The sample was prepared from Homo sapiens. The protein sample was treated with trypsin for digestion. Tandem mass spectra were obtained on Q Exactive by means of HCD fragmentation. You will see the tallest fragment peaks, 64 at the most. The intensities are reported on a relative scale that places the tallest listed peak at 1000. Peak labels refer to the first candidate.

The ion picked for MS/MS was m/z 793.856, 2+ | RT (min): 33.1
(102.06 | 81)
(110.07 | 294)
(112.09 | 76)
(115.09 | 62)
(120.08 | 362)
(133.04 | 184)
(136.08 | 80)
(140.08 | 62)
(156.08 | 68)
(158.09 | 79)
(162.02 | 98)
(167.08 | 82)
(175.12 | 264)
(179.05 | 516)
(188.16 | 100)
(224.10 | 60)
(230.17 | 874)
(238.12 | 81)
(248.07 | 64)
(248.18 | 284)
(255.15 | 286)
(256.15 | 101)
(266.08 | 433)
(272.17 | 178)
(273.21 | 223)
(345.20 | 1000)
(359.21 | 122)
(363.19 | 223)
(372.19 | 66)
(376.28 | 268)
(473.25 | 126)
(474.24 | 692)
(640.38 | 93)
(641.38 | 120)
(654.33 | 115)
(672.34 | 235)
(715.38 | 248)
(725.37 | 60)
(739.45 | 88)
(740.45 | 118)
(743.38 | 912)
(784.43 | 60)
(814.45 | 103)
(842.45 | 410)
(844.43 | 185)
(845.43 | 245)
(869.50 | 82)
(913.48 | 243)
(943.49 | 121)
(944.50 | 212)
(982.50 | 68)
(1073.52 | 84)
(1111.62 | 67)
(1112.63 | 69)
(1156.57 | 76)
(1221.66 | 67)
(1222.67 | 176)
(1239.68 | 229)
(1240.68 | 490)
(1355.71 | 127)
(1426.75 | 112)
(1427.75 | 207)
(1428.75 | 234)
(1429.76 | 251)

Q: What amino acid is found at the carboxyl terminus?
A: That is cysteine (C).

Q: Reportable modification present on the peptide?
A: Yes, the following: a TMT 6/10/11-plex tag on the N-terminus, carbamidomethylation on C8 and carbamidomethylation on C12.

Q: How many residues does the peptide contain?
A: It has 12 residues.

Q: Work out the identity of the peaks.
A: {"y1+": 179.05, "y2+": 266.08, "b1+": 359.21, "b2+": 474.24, "b4+": 672.34, "b5+": 743.38, "b6+": 842.45, "b7+": 913.48, "b8+": 1073.52, "y2-H2O+": 248.07, "b4-H2O+": 654.33, "b5-H2O+": 725.37, "a5+": 715.38, "a6+": 814.45, "E immonium": 102.06, "F immonium": 120.08, "C(cam) immonium": 133.04, "tag ion": 230.17}

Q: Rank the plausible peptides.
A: [TMT6plex]-EDPTAVAC[Carbamidomethyl]TFSC[Carbamidomethyl]
Chance of being right: 99%

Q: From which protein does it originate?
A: Coatomer subunit gamma-1 (COPG1, Q9Y678), residues 715 to 726.

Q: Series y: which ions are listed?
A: y1 and y2.